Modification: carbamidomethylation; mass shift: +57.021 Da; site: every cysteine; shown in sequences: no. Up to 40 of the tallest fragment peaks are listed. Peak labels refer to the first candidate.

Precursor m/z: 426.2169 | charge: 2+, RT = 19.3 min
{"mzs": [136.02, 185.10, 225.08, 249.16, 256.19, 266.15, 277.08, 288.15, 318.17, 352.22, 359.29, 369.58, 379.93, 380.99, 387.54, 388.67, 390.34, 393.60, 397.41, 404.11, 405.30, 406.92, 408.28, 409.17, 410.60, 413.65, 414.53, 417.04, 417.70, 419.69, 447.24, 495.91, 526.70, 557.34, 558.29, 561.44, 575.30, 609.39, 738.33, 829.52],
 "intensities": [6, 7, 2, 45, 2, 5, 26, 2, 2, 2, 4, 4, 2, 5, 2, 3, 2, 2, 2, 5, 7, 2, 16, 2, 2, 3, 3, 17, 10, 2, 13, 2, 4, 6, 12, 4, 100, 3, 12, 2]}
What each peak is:
318.17,y3
447.24,y4
575.30,y5
738.33,y6
277.08,b2
405.30,b3
557.34,y5-H2O
558.29,y5-NH3
249.16,a2
417.04,precursor-H2O^2
136.02,imm(Y)
Candidate: LYQENGK
Certainty: secure
Mods: none; Molecular formula: C37H58N10O13; Theoretical neutral mass: 850.4185 Da; Matched intensity: 70%; Cleavages seen: 4 of 6; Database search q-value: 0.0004; Order not shown by the fragments: N5-K7

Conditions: Material from Staphylococcus aureus subsp. aureus str. Newman was analysed. Digestion enzyme: trypsin. Method used for fragmentation: CID. MS2 resolution: low (0.5 m/z tolerance).